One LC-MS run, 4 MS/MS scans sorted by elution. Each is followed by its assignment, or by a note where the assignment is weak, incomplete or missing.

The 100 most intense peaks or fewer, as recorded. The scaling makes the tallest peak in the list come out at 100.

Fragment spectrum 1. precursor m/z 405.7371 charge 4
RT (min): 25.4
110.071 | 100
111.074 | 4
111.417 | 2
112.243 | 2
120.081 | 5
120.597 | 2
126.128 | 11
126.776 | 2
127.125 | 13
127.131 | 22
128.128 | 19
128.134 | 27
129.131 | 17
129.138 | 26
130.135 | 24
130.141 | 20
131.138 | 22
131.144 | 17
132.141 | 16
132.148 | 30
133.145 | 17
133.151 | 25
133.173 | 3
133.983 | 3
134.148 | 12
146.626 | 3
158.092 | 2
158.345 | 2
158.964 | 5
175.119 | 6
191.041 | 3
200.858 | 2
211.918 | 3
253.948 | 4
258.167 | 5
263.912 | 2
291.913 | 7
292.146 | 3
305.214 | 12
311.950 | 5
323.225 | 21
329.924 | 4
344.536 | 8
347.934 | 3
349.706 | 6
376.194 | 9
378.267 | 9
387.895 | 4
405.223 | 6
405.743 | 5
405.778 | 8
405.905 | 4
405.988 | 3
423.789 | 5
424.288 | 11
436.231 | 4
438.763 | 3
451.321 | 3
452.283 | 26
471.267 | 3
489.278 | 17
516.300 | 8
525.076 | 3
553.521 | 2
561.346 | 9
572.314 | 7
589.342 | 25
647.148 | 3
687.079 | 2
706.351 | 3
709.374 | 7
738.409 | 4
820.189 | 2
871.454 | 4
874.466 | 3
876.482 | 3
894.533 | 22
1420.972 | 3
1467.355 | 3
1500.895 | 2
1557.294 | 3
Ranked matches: unidentified

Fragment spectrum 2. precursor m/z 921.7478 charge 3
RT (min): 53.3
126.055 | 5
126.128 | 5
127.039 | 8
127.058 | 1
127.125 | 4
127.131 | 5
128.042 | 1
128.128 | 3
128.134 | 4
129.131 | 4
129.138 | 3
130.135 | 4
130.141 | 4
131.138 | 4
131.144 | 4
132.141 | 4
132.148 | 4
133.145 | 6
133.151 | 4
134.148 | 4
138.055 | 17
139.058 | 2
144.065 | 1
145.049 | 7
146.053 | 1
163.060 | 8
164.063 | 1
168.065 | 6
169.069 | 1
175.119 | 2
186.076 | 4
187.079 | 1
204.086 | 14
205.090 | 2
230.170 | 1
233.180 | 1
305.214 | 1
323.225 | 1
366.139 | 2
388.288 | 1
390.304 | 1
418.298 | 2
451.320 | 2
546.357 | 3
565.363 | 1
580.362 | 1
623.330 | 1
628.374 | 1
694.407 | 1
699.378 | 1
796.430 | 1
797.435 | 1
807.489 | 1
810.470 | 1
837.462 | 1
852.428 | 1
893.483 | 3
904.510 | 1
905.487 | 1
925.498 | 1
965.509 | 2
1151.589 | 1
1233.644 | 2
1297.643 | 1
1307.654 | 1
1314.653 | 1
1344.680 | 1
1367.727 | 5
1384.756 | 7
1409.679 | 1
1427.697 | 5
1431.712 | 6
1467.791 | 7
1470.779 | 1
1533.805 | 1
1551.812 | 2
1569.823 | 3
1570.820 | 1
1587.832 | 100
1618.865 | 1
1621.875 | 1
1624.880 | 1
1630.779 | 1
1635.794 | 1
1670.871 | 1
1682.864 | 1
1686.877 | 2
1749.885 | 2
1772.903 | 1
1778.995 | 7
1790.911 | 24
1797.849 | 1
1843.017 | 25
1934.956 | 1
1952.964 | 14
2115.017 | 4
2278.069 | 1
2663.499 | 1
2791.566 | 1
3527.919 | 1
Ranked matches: unidentified

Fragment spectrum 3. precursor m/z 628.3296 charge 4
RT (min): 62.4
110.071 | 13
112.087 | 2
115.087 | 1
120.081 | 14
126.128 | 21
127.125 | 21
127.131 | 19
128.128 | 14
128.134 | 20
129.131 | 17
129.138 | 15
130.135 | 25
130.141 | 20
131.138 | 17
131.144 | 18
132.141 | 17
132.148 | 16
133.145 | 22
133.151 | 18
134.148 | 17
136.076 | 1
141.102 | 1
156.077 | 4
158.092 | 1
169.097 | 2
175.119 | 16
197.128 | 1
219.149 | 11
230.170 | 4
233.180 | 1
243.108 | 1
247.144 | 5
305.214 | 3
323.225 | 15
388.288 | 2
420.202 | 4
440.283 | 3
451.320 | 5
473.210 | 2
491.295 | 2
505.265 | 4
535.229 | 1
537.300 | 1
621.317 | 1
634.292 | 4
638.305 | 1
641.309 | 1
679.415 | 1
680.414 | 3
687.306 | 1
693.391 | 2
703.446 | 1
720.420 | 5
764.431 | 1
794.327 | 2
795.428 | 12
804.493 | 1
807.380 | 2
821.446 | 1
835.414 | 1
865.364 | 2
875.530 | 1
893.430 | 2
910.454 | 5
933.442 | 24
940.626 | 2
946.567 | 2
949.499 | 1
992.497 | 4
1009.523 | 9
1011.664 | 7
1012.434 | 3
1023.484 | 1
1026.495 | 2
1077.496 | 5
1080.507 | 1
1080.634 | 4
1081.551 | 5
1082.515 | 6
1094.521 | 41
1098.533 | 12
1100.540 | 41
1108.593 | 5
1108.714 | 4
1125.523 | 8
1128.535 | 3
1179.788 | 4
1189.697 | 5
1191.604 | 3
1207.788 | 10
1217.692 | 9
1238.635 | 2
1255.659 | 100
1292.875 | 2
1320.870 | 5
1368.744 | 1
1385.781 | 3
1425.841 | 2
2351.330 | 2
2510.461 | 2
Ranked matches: no reliable match

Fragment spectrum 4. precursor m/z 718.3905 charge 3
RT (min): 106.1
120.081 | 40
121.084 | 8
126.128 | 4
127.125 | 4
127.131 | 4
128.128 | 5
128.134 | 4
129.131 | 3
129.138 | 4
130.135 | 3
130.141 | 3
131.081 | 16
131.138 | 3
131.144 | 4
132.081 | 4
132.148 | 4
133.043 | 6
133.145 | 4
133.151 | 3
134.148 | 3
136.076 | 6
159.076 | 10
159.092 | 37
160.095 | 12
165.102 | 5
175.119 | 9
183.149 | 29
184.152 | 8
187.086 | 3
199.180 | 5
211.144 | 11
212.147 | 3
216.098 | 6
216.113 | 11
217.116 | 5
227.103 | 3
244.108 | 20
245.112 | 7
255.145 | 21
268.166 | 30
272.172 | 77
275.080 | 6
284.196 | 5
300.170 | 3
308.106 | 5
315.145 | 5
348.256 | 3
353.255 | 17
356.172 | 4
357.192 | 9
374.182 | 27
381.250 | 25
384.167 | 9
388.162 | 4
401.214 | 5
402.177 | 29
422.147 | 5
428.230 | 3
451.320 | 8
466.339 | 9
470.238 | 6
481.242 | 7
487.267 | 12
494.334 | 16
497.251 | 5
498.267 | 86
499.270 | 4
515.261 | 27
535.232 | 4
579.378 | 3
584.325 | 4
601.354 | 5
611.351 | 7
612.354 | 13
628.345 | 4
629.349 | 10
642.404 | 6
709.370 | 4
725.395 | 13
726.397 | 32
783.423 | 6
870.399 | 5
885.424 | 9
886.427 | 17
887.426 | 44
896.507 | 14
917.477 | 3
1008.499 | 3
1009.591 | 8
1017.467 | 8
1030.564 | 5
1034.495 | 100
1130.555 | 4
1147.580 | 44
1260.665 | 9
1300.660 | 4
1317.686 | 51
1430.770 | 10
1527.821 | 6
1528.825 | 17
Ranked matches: {"(+304.21)-NDLRTYRGC(+57.02)LLASGPR": 0.40}
Ion assignments:
126.128,reporter ion
127.125,reporter ion
127.131,reporter ion
128.128,reporter ion
128.134,reporter ion
129.131,reporter ion
129.138,reporter ion
130.135,reporter ion
130.141,reporter ion
131.138,reporter ion
131.144,reporter ion
132.148,reporter ion
133.043,C(cam) immonium
133.145,reporter ion
133.151,reporter ion
134.148,reporter ion
136.076,Y immonium
165.102,y3++
175.119,y1+
255.145,y2-NH3+
272.172,y2+
428.230,y8-H2O++
470.238,y5-NH3+
487.267,y5+
612.354,b7++
629.349,b3-H2O+

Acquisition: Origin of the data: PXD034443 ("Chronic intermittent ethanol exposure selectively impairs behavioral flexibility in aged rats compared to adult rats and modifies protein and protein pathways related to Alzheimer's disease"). Sample source (organism): Rattus norvegicus. The digesting enzyme was trypsin. Tandem mass spectra were obtained on Q Exactive HF.